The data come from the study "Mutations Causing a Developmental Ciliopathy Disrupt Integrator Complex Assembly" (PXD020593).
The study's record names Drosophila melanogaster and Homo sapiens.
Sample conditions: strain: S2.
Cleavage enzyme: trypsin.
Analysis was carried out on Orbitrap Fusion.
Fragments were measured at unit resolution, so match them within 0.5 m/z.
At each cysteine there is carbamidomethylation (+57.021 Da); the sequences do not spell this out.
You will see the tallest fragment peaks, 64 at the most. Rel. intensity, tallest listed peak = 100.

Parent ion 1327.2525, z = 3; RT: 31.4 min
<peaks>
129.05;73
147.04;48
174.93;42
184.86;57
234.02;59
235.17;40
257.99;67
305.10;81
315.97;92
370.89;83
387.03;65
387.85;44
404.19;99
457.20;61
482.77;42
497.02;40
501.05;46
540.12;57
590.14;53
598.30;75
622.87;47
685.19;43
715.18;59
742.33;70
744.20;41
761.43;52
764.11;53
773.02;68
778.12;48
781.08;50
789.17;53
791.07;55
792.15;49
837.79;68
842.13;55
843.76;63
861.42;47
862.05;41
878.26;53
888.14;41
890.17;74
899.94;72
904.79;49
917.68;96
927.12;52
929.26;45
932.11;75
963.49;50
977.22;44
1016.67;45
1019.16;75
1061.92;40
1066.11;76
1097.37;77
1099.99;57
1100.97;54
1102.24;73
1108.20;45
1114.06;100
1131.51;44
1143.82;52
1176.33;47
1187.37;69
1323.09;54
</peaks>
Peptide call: EQQEEDEKQLDEAIEADATTEAAAESEEVEEEVASK, highly likely, 90%
Theoretical neutral mass: 3978.7349 Da
Precursor error: +0.2 ppm
Share of listed intensity explained: 11%
Bonds covered: 6 of 35
Neutral mass: 3978.736 Da
Peak annotations: 147.04 -> y1, 234.02 -> y2, 257.99 -> b2, 305.10 -> y3, 404.19 -> y4, 888.14 -> b7